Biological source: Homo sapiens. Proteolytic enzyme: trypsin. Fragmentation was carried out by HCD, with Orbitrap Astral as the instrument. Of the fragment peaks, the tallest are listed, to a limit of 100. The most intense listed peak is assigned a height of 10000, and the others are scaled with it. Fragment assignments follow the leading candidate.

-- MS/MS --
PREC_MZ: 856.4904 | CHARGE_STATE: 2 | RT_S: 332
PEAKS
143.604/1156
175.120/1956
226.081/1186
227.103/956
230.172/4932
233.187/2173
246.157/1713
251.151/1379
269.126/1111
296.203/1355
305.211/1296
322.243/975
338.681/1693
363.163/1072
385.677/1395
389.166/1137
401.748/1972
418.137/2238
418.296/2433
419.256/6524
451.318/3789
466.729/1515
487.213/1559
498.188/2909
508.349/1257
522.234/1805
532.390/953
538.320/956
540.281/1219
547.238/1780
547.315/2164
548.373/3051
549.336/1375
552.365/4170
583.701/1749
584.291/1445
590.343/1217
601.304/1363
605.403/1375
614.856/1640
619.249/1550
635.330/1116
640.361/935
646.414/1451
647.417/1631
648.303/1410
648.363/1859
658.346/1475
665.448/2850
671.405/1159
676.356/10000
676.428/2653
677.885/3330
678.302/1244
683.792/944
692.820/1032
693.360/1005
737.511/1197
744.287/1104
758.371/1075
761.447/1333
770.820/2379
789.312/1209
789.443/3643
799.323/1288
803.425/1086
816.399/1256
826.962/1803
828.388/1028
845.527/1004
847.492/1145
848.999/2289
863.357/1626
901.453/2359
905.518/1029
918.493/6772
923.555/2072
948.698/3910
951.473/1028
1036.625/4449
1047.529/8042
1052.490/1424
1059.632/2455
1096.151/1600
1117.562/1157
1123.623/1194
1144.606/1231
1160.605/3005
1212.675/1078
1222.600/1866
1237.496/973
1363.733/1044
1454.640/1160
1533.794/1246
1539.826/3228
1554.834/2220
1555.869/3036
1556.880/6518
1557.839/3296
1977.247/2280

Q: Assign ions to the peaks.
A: b3 = 676.356, b6 = 1047.529, b5 = 918.493, b1 = 419.256, y6 = 1036.625, y2 = 552.365, y1 = 451.318, b4 = 789.443, b7 = 1160.605, y3 = 665.448, b5-NH3 = 901.453, b2 = 547.315, a3 = 648.363, b3-H2O = 658.346, a4 = 761.447, p-H2O 2+ = 847.492, y5-H2O = 905.518

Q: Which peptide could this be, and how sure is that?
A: {"(+304.21)-NQEIEELTK(+304.21)": "99%"}

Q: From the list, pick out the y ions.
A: y1, y2, y3 and y6.